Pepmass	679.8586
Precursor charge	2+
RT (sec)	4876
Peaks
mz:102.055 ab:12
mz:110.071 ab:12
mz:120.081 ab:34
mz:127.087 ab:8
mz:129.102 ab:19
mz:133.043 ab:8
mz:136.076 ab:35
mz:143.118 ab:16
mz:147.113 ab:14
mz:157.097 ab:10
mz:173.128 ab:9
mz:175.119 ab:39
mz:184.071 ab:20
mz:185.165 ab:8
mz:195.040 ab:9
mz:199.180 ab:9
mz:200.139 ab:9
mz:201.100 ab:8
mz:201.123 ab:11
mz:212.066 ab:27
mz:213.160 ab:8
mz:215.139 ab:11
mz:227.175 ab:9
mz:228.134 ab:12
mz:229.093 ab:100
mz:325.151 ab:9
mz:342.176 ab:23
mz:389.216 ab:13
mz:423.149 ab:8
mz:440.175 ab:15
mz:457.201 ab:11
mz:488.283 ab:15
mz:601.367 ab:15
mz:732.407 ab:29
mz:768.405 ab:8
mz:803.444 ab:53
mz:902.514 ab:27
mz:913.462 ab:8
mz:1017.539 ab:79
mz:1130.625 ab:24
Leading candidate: NNIDVAMLVVDR
Confidence: 99%
Other possibilities: none
Calculated mass: 1357.7024 Da | Error: +0.2 ppm | Explained intensity: 66% | Bonds covered: 9 of 11 | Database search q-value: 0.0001 | Source protein: Kinase, NEK (GL50803_0016824, A8BFX3) | Organism: Giardia intestinalis | Precursor neutral mass: 1357.703 Da | Residues whose order the peaks leave open: V10-D11
Annotation: 175.119 -> y1, 185.165 -> int. LV-CO, 200.139 -> int. NI-CO, 201.100 -> a2, 212.066 -> b2-NH3, 213.160 -> int. LV, 228.134 -> int. NI, 229.093 -> b2, 325.151 -> b3-NH3, 342.176 -> b3, 389.216 -> y3, 440.175 -> b4-NH3, 457.201 -> b4, 488.283 -> y4, 601.367 -> y5, 732.407 -> y6, 803.444 -> y7, 902.514 -> y8, 1017.539 -> y9, 1130.625 -> y10

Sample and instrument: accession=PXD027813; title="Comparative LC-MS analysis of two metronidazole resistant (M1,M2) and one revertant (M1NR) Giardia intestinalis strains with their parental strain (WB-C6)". The sample material stems from Giardia lamblia ATCC 50803. The sample: material: trophozoite cells; medium: TYI-S-33; strain: WB-C6; genotype: parental, metronidazole sensitive. The enzyme used for digestion was trypsin. Acquired on Q Exactive Plus with HCD.